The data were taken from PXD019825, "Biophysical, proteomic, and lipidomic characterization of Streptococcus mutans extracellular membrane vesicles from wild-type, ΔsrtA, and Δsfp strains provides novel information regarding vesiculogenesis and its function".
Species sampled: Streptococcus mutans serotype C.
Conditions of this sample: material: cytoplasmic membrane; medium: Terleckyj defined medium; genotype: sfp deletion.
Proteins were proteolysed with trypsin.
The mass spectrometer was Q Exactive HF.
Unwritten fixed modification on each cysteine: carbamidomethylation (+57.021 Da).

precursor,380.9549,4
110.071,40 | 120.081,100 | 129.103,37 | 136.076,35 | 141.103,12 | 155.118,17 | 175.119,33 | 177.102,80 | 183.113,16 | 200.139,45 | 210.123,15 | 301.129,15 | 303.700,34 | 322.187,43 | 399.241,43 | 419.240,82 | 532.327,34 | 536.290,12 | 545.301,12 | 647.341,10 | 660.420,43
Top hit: NLGFEYHKLPFR, probability 99%
Mods: none
Calculated monoisotopic mass: 1519.7936 Da
Error: -2.0 ppm
Protein match: Branched-chain-amino-acid aminotransferase (IGS65_002285, A0AAX1K3V3)
Location: 9-20
Species: Streptococcus mutans
Residues the ladder does not order: N1-L2, G3-F4, E5-Y6
Peak assignments: immonium F at 120.081, y3 at 419.240, a2 at 200.139, y2 at 322.187, y6^2 at 399.241, y5 at 660.420, immonium H at 110.071, immonium Y at 136.076, y4 at 532.327, y1 at 175.119, internal-YH at 301.129, y3^2 at 210.123, y8-H2O^2 at 536.290, y8^2 at 545.301, y10^2 at 647.341